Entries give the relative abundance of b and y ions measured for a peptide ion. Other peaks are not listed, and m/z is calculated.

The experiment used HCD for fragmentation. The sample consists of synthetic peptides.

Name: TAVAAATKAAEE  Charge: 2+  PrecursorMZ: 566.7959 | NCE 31
m/z=148.060, rel_int=163, id=y1
m/z=173.092, rel_int=999, id=b2
m/z=272.160, rel_int=598, id=b3
m/z=277.103, rel_int=47, id=y2
m/z=343.198, rel_int=200, id=b4
m/z=348.140, rel_int=13, id=y3
m/z=357.711, rel_int=5, id=b8^2
m/z=360.182, rel_int=4, id=y7^2
m/z=393.229, rel_int=11, id=b9^2
m/z=395.701, rel_int=10, id=y8^2
m/z=414.235, rel_int=113, id=b5
m/z=419.177, rel_int=22, id=y4
m/z=428.748, rel_int=4, id=b10^2
m/z=431.219, rel_int=11, id=y9^2
m/z=480.753, rel_int=45, id=y10^2
m/z=485.272, rel_int=39, id=b6
m/z=493.269, rel_int=7, id=b11^2
m/z=547.272, rel_int=152, id=y5
m/z=648.320, rel_int=262, id=y6
m/z=719.357, rel_int=401, id=y7
m/z=785.452, rel_int=40, id=b9
m/z=790.394, rel_int=538, id=y8
m/z=856.489, rel_int=64, id=b10
m/z=861.431, rel_int=641, id=y9
m/z=960.500, rel_int=157, id=y10
m/z=985.531, rel_int=32, id=b11
m/z=1031.537, rel_int=7, id=y11

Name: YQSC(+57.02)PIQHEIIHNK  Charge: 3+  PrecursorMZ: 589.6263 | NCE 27
m/z=147.113, rel_int=15, id=y1
m/z=261.156, rel_int=60, id=y2
m/z=292.129, rel_int=243, id=b2
m/z=379.161, rel_int=22, id=b3
m/z=398.215, rel_int=45, id=y3
m/z=445.746, rel_int=23, id=y7^2
m/z=509.775, rel_int=6, id=y8^2
m/z=511.299, rel_int=29, id=y4
m/z=539.192, rel_int=6, id=b4
m/z=614.844, rel_int=284, id=y10^2
m/z=624.383, rel_int=15, id=y5
m/z=694.859, rel_int=104, id=y11^2
m/z=738.375, rel_int=999, id=y12^2
m/z=753.425, rel_int=29, id=y6
m/z=753.862, rel_int=6, id=b12^2
m/z=802.404, rel_int=81, id=y13^2
m/z=890.484, rel_int=46, id=y7
m/z=1018.543, rel_int=26, id=y8
m/z=1228.680, rel_int=34, id=y10

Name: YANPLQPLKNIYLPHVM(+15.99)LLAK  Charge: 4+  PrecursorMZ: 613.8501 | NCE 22
m/z=235.108, rel_int=221, id=b2
m/z=349.151, rel_int=117, id=b3
m/z=462.770, rel_int=42, id=y8^2
m/z=519.306, rel_int=19, id=y13^3
m/z=519.312, rel_int=19, id=y9^2
m/z=589.351, rel_int=28, id=y15^3
m/z=600.844, rel_int=25, id=y10^2
m/z=626.856, rel_int=10, id=b11^2
m/z=632.038, rel_int=9, id=y16^3
m/z=669.732, rel_int=37, id=y17^3
m/z=702.083, rel_int=869, id=y18^3
m/z=714.408, rel_int=7, id=y12^2
m/z=740.098, rel_int=999, id=y19^3
m/z=763.777, rel_int=254, id=y20^3
m/z=883.523, rel_int=40, id=y15^2
m/z=924.534, rel_int=41, id=y8
m/z=947.553, rel_int=8, id=y16^2

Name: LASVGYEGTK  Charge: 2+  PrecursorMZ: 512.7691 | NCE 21
m/z=147.113, rel_int=57, id=y1
m/z=185.128, rel_int=653, id=b2
m/z=272.160, rel_int=110, id=b3
m/z=305.182, rel_int=32, id=y3
m/z=371.229, rel_int=55, id=b4
m/z=420.709, rel_int=138, id=y8^2
m/z=434.225, rel_int=39, id=y4
m/z=597.288, rel_int=109, id=y5
m/z=654.309, rel_int=603, id=y6
m/z=753.378, rel_int=190, id=y7
m/z=840.410, rel_int=999, id=y8
m/z=911.447, rel_int=152, id=y9

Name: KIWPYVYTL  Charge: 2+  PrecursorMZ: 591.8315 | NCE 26
m/z=132.102, rel_int=268, id=y1
m/z=233.150, rel_int=738, id=y2
m/z=242.186, rel_int=66, id=b2
m/z=344.694, rel_int=32, id=b5^2
m/z=394.229, rel_int=32, id=b6^2
m/z=396.213, rel_int=161, id=y3
m/z=428.266, rel_int=381, id=b3
m/z=475.760, rel_int=50, id=b7^2
m/z=525.318, rel_int=25, id=b4
m/z=526.284, rel_int=137, id=b8^2
m/z=688.382, rel_int=176, id=b5
m/z=755.397, rel_int=256, id=y6
m/z=787.450, rel_int=999, id=b6
m/z=941.477, rel_int=52, id=y7
m/z=950.513, rel_int=862, id=b7
m/z=1051.561, rel_int=321, id=b8

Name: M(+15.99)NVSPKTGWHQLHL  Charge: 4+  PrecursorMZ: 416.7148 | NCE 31
m/z=132.102, rel_int=527, id=y1
m/z=262.086, rel_int=118, id=b2
m/z=269.161, rel_int=999, id=y2
m/z=324.185, rel_int=421, id=y5^2
m/z=382.245, rel_int=207, id=y3
m/z=385.519, rel_int=29, id=b10^3
m/z=406.224, rel_int=723, id=y10^3
m/z=416.205, rel_int=222, id=b8^2
m/z=417.224, rel_int=295, id=y6^2
m/z=435.235, rel_int=501, id=y11^3
m/z=445.735, rel_int=295, id=y7^2
m/z=468.258, rel_int=32, id=y12^3
m/z=496.259, rel_int=732, id=y8^2
m/z=509.245, rel_int=110, id=b9^2
m/z=510.303, rel_int=254, id=y4
m/z=560.307, rel_int=352, id=y9^2
m/z=608.833, rel_int=399, id=y10^2
m/z=647.362, rel_int=367, id=y5
m/z=652.349, rel_int=213, id=y11^2
m/z=833.442, rel_int=40, id=y6
m/z=890.463, rel_int=115, id=y7
m/z=991.511, rel_int=165, id=y8

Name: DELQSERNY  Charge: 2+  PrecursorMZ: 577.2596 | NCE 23
m/z=182.081, rel_int=86, id=y1
m/z=245.077, rel_int=999, id=b2
m/z=296.124, rel_int=82, id=y2
m/z=358.161, rel_int=378, id=b3
m/z=398.683, rel_int=72, id=y6^2
m/z=429.701, rel_int=14, id=b7^2
m/z=452.225, rel_int=113, id=y3
m/z=455.225, rel_int=467, id=y7^2
m/z=486.219, rel_int=130, id=b4
m/z=486.723, rel_int=62, id=b8^2
m/z=519.746, rel_int=13, id=y8^2
m/z=573.251, rel_int=39, id=b5
m/z=581.268, rel_int=111, id=y4
m/z=668.300, rel_int=528, id=y5
m/z=702.294, rel_int=7, id=b6
m/z=796.358, rel_int=352, id=y6
m/z=858.395, rel_int=58, id=b7
m/z=909.442, rel_int=150, id=y7
m/z=972.438, rel_int=49, id=b8

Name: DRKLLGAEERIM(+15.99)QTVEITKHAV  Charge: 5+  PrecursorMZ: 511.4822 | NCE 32
m/z=118.086, rel_int=667, id=y1
m/z=189.123, rel_int=271, id=y2
m/z=257.161, rel_int=216, id=b4^2
m/z=272.135, rel_int=68, id=b2
m/z=278.166, rel_int=98, id=y5^2
m/z=313.703, rel_int=222, id=b5^2
m/z=326.182, rel_int=822, id=y3
m/z=334.708, rel_int=155, id=y6^2
m/z=377.732, rel_int=61, id=b7^2
m/z=390.219, rel_int=239, id=b10^3
m/z=399.229, rel_int=136, id=y7^2
m/z=400.230, rel_int=319, id=b3
m/z=427.914, rel_int=67, id=b11^3
m/z=442.253, rel_int=82, id=b8^2
m/z=448.764, rel_int=74, id=y8^2
m/z=454.277, rel_int=294, id=y4
m/z=476.926, rel_int=506, id=b12^3
m/z=499.287, rel_int=173, id=y9^2
m/z=506.775, rel_int=57, id=b9^2
m/z=513.314, rel_int=297, id=b4
m/z=519.612, rel_int=813, id=b13^3
m/z=553.294, rel_int=999, id=b14^3
m/z=555.325, rel_int=839, id=y5
m/z=563.317, rel_int=57, id=y10^2
m/z=584.825, rel_int=160, id=b10^2
m/z=586.317, rel_int=90, id=b15^3
m/z=626.398, rel_int=85, id=b5
m/z=641.367, rel_int=144, id=b11^2
m/z=643.335, rel_int=137, id=y17^3
m/z=668.409, rel_int=325, id=y6
m/z=714.885, rel_int=238, id=b12^2
m/z=778.914, rel_int=332, id=b13^2
m/z=797.452, rel_int=555, id=y7
m/z=829.438, rel_int=416, id=b14^2
m/z=878.972, rel_int=188, id=b15^2
m/z=943.494, rel_int=116, id=b16^2